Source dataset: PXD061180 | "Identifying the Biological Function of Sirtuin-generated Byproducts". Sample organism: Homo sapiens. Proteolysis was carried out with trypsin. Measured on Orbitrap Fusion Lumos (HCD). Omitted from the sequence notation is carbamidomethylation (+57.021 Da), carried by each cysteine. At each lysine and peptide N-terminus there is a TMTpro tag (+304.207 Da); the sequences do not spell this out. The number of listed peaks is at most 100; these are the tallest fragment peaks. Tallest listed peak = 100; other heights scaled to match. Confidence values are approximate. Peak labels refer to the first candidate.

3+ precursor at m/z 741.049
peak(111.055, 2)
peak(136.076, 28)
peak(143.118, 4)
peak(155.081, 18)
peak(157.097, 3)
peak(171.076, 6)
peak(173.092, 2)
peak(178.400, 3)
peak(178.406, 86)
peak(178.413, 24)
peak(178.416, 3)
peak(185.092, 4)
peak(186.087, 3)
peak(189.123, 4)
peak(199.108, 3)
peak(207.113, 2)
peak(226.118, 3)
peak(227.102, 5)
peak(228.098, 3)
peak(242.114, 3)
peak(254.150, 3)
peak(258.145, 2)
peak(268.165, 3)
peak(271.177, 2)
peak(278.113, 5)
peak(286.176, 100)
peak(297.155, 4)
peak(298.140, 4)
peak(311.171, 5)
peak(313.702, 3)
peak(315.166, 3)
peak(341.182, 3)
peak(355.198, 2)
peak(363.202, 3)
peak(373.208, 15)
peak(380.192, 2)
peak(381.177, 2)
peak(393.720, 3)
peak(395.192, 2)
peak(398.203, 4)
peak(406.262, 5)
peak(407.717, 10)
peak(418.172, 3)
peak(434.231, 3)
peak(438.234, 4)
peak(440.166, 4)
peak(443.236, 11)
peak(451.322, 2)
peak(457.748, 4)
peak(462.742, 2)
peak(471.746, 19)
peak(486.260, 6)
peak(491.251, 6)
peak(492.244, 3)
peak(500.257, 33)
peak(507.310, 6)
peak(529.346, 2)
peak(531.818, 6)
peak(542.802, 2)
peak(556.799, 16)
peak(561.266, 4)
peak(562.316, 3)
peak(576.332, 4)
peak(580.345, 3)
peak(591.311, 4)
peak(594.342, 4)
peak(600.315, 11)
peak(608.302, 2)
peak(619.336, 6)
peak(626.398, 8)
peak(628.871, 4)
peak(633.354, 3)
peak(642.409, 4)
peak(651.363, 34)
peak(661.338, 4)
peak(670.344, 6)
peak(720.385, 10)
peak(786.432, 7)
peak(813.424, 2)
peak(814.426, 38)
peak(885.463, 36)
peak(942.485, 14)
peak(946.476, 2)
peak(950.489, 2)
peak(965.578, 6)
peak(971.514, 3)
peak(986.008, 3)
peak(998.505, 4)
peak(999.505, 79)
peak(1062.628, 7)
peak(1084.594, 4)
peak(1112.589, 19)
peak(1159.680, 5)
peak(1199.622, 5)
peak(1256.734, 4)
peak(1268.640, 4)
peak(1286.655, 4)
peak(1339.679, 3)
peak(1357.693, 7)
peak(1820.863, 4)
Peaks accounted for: 189.12 = y2 | 286.18 = y3 | 373.21 = y4 | 406.26 = b1 | 507.31 = b2 | 594.34 = b3 | 651.36 = b4 | 814.43 = b5 | 885.46 = b6 | 942.49 = b7 | 999.51 = b8 | 1112.59 = b9 | 1199.62 = b10 | 1286.66 = b11 | 1357.69 = b12 | 268.17 = y3-H2O | 355.20 = y4-H2O | 576.33 = b3-H2O | 633.35 = b4-H2O | 1268.64 = b11-H2O | 1339.68 = b12-H2O | 786.43 = a5 | 971.51 = a8 | 1084.59 = a9 | 155.08 = int. PG | 157.10 = int. SP-CO | 185.09 = int. SP | 186.09 = int. AGG | 242.11 = int. SPG | 258.15 = int. GLS | 278.11 = int. YGG | 315.17 = int. GGLS | 136.08 = Imm-Y
Top hit: TTSGYAGGLSSAYGGLTSPGL 99%
Elemental formula: C91[13C]7H154N22[15N]2O34 | Calculated mass: 2220.1235 Da | Bonds covered: 15 of 20 | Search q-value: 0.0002 | Source protein: Keratin, type II cytoskeletal 8 (KRT8, P05787) | Position in protein: 415-435 | Measured neutral mass: 2220.125 Da | Stretches of unproven order: Y13-T17, G20-L21